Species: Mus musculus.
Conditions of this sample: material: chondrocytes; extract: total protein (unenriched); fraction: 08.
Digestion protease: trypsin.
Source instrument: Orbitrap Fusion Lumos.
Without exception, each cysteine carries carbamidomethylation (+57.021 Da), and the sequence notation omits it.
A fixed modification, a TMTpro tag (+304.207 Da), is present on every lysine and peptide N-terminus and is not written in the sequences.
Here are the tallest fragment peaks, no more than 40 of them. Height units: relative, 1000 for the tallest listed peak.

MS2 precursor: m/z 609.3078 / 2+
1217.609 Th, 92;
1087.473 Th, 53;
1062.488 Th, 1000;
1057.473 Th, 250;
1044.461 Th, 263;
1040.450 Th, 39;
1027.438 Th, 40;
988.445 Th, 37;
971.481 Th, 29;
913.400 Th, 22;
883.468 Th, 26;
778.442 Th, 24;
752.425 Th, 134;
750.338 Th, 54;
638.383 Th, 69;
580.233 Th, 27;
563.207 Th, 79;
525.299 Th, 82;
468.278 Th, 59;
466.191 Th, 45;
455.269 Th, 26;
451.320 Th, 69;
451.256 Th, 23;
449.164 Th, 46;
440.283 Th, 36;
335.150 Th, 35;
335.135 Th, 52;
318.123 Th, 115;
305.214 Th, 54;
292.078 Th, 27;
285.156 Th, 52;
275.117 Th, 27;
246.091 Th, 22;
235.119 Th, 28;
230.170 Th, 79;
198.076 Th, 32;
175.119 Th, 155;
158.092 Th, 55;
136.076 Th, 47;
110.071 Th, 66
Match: YGLNMCR, 99%
Formula: C45[13C]7H85N13[15N]2O14S2 | Error: -0.6 ppm | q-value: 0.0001
Peaks accounted for: 136.076 immonium Y, 158.092 y1-NH3+, 175.119 y1+, 285.156 internal GLN, 305.214 tag ion, 318.123 y2-NH3+, 335.150 y2+, 440.283 a1+, 449.164 y3-NH3+, 466.191 y3+, 468.278 b1+, 525.299 b2+, 563.207 y4-NH3+, 580.233 y4+, 638.383 b3+, 750.338 y6+, 752.425 b4+, 883.468 b5+, 1217.609 prec+